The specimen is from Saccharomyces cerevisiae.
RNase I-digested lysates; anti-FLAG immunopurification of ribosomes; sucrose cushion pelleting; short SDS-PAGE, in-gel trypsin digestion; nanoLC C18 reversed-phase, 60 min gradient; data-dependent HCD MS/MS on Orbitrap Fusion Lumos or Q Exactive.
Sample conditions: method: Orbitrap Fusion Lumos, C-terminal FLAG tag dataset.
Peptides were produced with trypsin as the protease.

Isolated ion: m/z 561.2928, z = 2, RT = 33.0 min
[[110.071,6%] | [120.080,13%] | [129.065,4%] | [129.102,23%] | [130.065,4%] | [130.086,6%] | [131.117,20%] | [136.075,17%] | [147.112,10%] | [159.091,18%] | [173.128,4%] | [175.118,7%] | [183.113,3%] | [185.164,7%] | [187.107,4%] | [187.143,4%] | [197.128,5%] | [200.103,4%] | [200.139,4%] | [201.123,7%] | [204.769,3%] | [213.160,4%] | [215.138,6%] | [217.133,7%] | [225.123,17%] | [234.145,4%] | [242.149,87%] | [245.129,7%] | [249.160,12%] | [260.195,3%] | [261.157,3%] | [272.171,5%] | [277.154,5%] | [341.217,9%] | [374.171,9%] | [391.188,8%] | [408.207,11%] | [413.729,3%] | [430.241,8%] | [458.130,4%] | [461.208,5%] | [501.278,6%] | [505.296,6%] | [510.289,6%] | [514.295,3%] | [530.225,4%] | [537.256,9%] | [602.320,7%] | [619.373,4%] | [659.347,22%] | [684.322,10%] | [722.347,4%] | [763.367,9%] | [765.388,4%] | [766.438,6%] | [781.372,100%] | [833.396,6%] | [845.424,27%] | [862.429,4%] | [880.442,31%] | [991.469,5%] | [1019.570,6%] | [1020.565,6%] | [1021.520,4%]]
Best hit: LQVPFESSSK
Confidence: confident
Modified residues: none; Chemical formula: C50H80N12O17; Precursor mass error: -4.8 ppm; Matched intensity: 56%; Cleavages seen: 7 of 9; Order not shown by the fragments: L1-Q2
Matched peaks: {"120.080": "immonium F", "129.102": "y1-H2O", "130.086": "y1-NH3", "147.112": "y1", "197.128": "int. VP", "217.133": "int. PF-CO", "225.123": "b2-NH3", "234.145": "y2", "242.149": "b2", "245.129": "int. PF", "341.217": "b3", "374.171": "int. PFE", "391.188": "y7 2+", "408.207": "y4", "537.256": "y5", "684.322": "y6", "763.367": "y7-H2O", "781.372": "y7", "862.429": "y8-H2O", "880.442": "y8", "991.469": "y9-NH3"}